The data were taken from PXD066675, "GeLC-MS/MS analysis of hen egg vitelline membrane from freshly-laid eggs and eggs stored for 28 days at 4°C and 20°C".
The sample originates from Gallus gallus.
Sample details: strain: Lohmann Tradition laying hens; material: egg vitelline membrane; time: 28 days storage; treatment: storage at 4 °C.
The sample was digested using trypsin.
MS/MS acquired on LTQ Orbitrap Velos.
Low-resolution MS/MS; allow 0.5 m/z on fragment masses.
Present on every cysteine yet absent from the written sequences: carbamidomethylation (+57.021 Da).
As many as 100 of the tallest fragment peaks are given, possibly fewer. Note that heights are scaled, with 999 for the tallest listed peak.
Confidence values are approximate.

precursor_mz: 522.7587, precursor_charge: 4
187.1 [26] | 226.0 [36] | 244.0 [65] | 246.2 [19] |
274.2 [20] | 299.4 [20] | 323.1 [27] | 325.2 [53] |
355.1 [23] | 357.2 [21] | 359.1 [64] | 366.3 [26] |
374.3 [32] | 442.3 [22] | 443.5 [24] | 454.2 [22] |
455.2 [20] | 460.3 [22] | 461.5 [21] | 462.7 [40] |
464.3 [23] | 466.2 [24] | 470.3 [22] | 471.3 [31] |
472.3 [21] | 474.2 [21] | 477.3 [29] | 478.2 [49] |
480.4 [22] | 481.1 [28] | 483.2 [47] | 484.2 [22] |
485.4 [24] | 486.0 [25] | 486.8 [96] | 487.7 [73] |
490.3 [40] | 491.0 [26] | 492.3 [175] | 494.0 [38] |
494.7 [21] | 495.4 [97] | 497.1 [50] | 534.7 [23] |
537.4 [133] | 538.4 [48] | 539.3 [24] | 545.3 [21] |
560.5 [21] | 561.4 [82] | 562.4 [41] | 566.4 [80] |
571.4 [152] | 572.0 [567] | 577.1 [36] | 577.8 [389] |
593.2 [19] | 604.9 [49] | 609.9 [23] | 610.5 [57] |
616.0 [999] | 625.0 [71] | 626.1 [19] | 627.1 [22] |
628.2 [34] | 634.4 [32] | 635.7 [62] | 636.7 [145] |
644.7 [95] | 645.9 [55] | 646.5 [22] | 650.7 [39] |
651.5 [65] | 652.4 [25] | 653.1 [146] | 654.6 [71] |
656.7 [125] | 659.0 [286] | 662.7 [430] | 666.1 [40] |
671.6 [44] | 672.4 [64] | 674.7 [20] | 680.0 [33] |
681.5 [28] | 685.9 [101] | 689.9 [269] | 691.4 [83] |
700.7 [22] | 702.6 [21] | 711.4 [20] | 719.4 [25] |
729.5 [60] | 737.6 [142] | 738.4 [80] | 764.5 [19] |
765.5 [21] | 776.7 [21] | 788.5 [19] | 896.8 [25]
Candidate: NEDQKGELHICLNYQVK (confidence 0.99)
Precursor mass error: -2.3 ppm | Explained intensity: 37% | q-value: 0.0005 | Taxon: Gallus gallus | Observed mass: 2087.006 Da | Order not shown by the fragments: Q4-K5, G6-E7, L8-C11, L12-N13, Y14-Q15, V16-K17
Assigned peaks:
244.0: b2
246.2: y2
359.1: b3
537.4: y4
538.4: y4+i
577.8: y14(3+)
616.0: y15(3+)
644.7: y10(2+)
659.0: y16(3+)
662.7: b11(2+)
737.6: y12(2+)